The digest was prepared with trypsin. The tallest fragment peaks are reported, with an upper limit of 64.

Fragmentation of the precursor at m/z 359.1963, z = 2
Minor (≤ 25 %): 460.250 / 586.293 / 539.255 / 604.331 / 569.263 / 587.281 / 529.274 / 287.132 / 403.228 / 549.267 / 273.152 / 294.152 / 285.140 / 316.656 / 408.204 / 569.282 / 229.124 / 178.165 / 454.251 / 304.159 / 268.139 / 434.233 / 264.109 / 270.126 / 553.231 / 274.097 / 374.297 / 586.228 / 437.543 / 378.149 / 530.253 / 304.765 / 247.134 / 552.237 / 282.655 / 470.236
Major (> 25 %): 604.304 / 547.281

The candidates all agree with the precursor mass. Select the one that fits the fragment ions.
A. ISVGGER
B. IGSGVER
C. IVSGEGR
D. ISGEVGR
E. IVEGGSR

IGSGVER, candidate B. Matched b and y ions: 2 for A, 5 for B, 1 for C, 2 for D and 1 for E.

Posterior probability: 0.99
Peak annotations: [(304.159, "y2"), (403.228, "y3"), (460.250, "y4"), (547.281, "y5"), (604.304, "y6"), (287.132, "y2-NH3"), (529.274, "y5-H2O"), (530.253, "y5-NH3"), (586.293, "y6-H2O"), (587.281, "y6-NH3")]